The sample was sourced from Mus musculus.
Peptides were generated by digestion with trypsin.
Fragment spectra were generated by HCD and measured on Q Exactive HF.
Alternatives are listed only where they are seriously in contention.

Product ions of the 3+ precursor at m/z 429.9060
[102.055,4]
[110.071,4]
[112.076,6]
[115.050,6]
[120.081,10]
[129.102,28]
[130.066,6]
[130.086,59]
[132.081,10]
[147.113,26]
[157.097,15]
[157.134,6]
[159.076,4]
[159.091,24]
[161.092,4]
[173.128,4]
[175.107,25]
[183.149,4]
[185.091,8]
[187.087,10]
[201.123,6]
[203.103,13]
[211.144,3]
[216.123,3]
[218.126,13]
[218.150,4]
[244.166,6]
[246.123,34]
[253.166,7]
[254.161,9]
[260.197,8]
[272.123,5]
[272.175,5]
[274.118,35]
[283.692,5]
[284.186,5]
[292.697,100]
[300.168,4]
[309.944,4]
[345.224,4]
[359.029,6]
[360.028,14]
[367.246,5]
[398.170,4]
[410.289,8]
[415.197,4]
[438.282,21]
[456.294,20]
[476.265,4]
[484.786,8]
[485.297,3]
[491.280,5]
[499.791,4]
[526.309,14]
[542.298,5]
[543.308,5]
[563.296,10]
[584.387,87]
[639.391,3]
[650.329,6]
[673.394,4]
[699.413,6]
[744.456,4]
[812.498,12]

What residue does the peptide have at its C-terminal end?
Lysine [K].

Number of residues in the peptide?
Residue count: 11.

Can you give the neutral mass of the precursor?
Subtract 1.00728 from the m/z and multiply the result by 3: 1286.696 Da.

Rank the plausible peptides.
TTSWLDPRLAK 0.99

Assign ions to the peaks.
129.10 (y1-H2O); 130.09 (y1-NH3); 147.11 (y1); 159.09 (imm W); 175.11 (a2); 185.09 (b2-H2O); 201.12 (y2-NH3); 203.10 (b2); 218.15 (y2); 246.12 (SW-CO internal); 254.16 (PR internal); 272.12 (b3-H2O); 272.18 (WL-CO internal); 274.12 (SW internal); 284.19 (y5-NH3 2+); 292.70 (y5 2+); 300.17 (WL internal); 367.25 (PRL internal); 415.20 (WLD internal); 438.28 (PRLA internal); 491.28 (y8-NH3 2+); 499.79 (y8 2+); 543.31 (y9 2+); 584.39 (y5); 699.41 (y6); 812.50 (y7)

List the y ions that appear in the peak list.
y1, y2, y5, y6, y7, y8 and y9.

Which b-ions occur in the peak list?
b2.